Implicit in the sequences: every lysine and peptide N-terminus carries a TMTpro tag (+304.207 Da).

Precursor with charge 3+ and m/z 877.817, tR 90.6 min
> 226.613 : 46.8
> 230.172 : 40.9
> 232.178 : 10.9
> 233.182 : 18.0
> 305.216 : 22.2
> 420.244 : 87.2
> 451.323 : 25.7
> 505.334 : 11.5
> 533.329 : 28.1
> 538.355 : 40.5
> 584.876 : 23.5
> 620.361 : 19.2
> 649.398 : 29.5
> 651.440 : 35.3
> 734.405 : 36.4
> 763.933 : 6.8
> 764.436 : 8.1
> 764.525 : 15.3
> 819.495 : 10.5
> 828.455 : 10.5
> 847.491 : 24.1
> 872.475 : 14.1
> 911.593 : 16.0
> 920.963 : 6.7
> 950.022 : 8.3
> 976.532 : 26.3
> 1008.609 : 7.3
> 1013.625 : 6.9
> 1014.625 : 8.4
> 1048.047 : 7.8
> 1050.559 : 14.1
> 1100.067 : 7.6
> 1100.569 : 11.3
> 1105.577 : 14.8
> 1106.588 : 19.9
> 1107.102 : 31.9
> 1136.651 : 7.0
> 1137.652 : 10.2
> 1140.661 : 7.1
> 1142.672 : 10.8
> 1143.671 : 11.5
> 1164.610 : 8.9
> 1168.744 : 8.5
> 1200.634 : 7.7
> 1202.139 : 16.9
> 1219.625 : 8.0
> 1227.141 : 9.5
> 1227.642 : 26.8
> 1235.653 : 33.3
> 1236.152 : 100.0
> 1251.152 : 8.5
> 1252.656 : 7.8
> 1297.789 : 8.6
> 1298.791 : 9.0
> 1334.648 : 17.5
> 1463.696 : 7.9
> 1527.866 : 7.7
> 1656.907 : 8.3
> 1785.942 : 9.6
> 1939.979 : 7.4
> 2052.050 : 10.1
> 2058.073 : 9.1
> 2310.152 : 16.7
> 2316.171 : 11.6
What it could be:
* DISNLEENDETRFILSK (prob. 99%)
Mods: only the fixed ones | Elemental formula: C102[13C]14H189N25[15N]4O39 | Theoretical neutral mass: 2630.4049 Da | Bond coverage: 15 of 16 | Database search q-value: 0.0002 | Source protein: Sodium-dependent neutral amino acid transporter SLC6A17 (Slc6a17, Q8BJI1) | Protein positions: 663-679 | Observed mass: 2630.429 Da
Peak identities: 420.24 b1, 538.36 y2, 734.41 b4, 651.44 y3, 649.40 y8 2+, 533.33 b2, 976.53 b6, 451.32 y1, 847.49 b5, 584.88 y7 2+, 305.22 whole tag, 1106.59 b7 M+1, 620.36 b3, 1334.65 b9, 911.59 y5, 764.53 y4, 1105.58 b7, 505.33 a2, 828.46 y11 2+, 819.50 a5, 1298.79 y8 M+1, 1297.79 y8, 1168.74 y7, 764.44 y10 2+ M+1, 1219.63 b8, 1463.70 b10, 763.93 y10 2+

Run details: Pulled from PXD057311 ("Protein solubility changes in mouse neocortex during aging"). Organism(s): Mus musculus. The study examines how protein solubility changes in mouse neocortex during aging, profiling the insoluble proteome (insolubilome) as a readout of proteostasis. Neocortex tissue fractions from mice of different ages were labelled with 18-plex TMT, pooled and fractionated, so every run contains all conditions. Recorded for this sample: run type: fraction series; material: neocortex; fraction: basic pH fraction 64. The protease here was trypsin. The mass spectrometer used was Orbitrap Exploris 480, with HCD as the fragmentation method.